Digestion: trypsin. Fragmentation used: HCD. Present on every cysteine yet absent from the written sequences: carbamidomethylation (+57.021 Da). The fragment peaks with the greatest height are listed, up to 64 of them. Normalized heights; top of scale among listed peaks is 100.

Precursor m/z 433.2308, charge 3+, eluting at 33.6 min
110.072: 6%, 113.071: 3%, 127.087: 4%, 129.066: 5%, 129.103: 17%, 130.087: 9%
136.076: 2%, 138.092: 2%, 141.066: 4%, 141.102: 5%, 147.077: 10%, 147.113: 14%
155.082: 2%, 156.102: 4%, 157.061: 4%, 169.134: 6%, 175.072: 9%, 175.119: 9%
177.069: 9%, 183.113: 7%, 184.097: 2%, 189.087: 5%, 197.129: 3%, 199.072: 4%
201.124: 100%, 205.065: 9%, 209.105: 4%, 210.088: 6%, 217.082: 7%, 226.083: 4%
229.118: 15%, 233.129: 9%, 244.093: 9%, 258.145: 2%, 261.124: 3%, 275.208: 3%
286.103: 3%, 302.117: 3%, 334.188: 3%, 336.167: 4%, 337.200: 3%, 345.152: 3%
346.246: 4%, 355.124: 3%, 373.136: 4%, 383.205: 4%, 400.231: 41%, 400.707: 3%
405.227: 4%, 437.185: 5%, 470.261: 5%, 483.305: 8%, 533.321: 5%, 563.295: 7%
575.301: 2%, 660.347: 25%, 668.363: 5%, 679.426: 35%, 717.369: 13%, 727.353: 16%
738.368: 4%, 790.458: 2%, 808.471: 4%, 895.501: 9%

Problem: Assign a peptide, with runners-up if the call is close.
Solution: {"DLSSSEPVHAKK": "high"}

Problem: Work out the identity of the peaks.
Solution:
* 110.07 = imm. H
* 129.10 = y1-H2O
* 130.09 = y1-NH3
* 147.11 = y1
* 201.12 = a2
* 229.12 = b2
* 275.21 = y2
* 334.19 = int(PVH)
* 337.20 = int(HAK)
* 346.25 = y3
* 405.23 = int(PVHA)
* 483.31 = y4
* 533.32 = int(PVHAK)
* 679.43 = y6
* 790.46 = y7-H2O
* 808.47 = y7
* 895.50 = y8

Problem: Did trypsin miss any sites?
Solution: Missed sites: 1, after K11.

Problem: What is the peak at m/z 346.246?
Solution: Ion: y3. m/z: 346.246. Corresponds to the last 3 residues (AKK), charge 1+.

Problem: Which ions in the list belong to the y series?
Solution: y1, y2, y3, y4, y6, y7 and y8.

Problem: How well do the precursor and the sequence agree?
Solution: We calculate m/z 433.2297, so the error is +2.5 ppm.